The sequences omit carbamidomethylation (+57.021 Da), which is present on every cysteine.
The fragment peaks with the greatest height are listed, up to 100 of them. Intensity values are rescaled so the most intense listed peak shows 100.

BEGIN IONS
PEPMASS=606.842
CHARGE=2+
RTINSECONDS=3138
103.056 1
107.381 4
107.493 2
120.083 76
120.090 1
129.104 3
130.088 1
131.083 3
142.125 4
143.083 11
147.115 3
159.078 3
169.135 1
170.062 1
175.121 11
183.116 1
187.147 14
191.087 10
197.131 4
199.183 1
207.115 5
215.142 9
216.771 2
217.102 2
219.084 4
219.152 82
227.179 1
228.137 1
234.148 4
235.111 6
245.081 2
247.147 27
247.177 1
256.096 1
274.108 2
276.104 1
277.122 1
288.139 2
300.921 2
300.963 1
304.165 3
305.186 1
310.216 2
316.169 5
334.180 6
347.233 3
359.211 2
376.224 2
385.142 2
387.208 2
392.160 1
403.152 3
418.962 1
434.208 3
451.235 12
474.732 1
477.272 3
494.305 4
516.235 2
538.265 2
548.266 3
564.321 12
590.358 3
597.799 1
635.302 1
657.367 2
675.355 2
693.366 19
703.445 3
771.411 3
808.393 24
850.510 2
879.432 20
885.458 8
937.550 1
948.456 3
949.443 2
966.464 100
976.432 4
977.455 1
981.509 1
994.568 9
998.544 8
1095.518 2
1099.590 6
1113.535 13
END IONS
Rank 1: ITLNNYFLSK 99%
Elemental formula: C57H89N13O16 | Monoisotopic mass: 1211.6550 Da | Explained intensity: 25% | Cleavages seen: 9 of 9 | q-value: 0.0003 | Protein: Protein DltD (dltD, A0AAW9K235) | Position in protein: 401-410 | Taxon: Carnobacterium maltaromaticum
Ions assigned:
- y1, 147.115
- y2, 234.148
- y3, 347.233
- y4, 494.305
- y5, 657.367
- y6, 771.411
- y7, 885.458
- y8, 998.544
- y9, 1099.590
- b2, 215.142
- y1-H2O, 129.104
- y1-NH3, 130.088
- y4-NH3, 477.272
- y8-NH3, 981.509
- b2-H2O, 197.131
- b3-H2O, 310.216
- a2, 187.147
- internal NNY, 392.160
- immonium F, 120.083
Likely interfering peptide: VFSADEIFER (2+, m/z 606.81): y1 175.121, b2 247.147, y2 304.165, b3 334.180, y3 451.235, y4 564.321, y5 693.366, y6 808.393, y7 879.432, y8 966.464, y9 1113.535

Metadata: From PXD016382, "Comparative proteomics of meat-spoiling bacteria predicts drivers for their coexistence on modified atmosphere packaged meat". Sample conditions: material: bacterial cells; medium: meat simulation medium; time: exponential growth phase. Protease: trypsin. The fragmentation method was HCD, and the measurements were made on Q Exactive HF-X.